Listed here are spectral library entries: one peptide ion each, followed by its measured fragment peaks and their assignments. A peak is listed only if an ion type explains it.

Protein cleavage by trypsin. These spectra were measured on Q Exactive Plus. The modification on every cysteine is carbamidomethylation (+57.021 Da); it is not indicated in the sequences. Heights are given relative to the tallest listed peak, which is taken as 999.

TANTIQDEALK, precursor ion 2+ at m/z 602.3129
84.045 93 imm E-H2O
84.081 143 imm K-NH3
86.097 318 imm L/I
87.056 309 imm N
101.071 206 imm Q
129.103 251 y1-H2O
130.087 101 y1-NH3
145.097 999 a2
147.113 144 y1
173.091 488 b2
186.087 76 internal AN
198.087 110 internal NT-H2O
216.097 247 internal NT
260.196 127 y2
287.134 88 b3
331.233 102 y3
575.304 135 y5
685.351 103 y6-H2O
686.331 105 y6-NH3
703.359 670 y6
816.444 535 y7
917.489 284 y8
1014.508 111 y9-NH3
1031.528 310 y9
Match confidence: 0.99

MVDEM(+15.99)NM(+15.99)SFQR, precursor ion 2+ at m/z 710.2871
104.053 394 imm M
120.081 57 imm F
175.119 274 y1
203.121 999 a2
231.116 196 b2
303.178 191 y2
346.144 74 b3
450.243 75 y3
537.276 284 y4
620.313 51 y5-CH4SO
684.308 155 y5
734.355 52 y6-CH4SO
798.355 220 y6
881.388 219 y7-CH4SO
945.386 144 y7
1010.430 183 y8-CH4SO
1125.459 550 y9-CH4SO
1189.452 259 y9
Match confidence: 0.99